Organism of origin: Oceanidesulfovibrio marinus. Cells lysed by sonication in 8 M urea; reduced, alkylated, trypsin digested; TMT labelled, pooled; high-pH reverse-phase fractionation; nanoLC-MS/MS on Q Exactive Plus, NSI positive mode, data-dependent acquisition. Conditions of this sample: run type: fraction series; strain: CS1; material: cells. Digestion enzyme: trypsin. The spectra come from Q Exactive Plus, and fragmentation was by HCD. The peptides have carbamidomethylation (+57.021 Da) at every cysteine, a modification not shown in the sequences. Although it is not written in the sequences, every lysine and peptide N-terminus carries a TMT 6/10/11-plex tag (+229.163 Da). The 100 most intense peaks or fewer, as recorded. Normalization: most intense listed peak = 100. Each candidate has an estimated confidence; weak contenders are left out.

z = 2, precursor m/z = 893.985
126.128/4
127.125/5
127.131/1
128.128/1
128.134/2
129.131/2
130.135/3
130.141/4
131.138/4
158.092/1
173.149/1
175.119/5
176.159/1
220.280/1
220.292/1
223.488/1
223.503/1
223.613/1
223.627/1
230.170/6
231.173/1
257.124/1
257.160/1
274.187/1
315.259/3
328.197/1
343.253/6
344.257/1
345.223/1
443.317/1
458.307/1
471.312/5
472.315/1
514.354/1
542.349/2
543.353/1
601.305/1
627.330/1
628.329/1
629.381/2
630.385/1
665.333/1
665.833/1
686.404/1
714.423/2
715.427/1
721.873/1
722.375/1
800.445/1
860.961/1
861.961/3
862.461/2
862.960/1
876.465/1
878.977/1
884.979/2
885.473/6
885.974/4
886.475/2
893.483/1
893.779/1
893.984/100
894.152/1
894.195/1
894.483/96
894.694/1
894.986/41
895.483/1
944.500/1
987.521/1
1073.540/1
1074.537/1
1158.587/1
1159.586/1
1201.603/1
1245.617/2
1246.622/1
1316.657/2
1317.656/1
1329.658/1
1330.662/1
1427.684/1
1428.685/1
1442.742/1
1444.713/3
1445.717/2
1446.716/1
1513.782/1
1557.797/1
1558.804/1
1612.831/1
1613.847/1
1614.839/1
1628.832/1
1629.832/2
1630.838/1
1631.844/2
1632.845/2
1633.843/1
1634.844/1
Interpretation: LQASGNGSEQQLAVR
Confidence in the match: very strong
Mods: only the fixed ones
Matched intensity: 92%
Bond coverage: 13 of 14
Measured neutral mass: 1785.955 Da
Order taken from the database: G7-S8
Labelled peaks: 126.128 tag reporter, 127.125 tag reporter, 127.131 tag reporter, 128.128 tag reporter, 128.134 tag reporter, 129.131 tag reporter, 130.135 tag reporter, 130.141 tag reporter, 131.138 tag reporter, 158.092 y1-17, 175.119 y1, 230.170 tag ion, 231.173 tag ion M+1, 257.124 int. QQ, 257.160 y2-17, 274.187 y2, 315.259 a1, 328.197 y3-17, 343.253 b1, 344.257 b1 M+1, 345.223 y3, 443.317 a2, 458.307 y4, 471.312 b2, 472.315 b2 M+1, 514.354 a3, 542.349 b3, 543.353 b3 M+1, 629.381 b4, 630.385 b4 M+1, 686.404 b5, 714.423 y6, 715.427 y6 M+1, 800.445 b6, 884.979 p-18^2, 885.473 p-17^2, 885.974 p-17^2 M+1, 886.475 p-17^2 M+2, 893.984 p^2, 894.483 p^2 M+1, 894.986 p^2 M+2, 895.483 p^2 M+3, 944.500 b8, 987.521 y9, 1073.540 b9, 1074.537 b9 M+1, 1158.587 y11, 1159.586 y11 M+1, 1201.603 b10, 1245.617 y12, 1246.622 y12 M+1, 1316.657 y13, 1317.656 y13 M+1, 1329.658 b11, 1330.662 b11 M+1, 1427.684 y14-17, 1428.685 y14-17 M+1, 1442.742 b12, 1444.713 y14, 1445.717 y14 M+1, 1446.716 y14 M+2, 1513.782 b13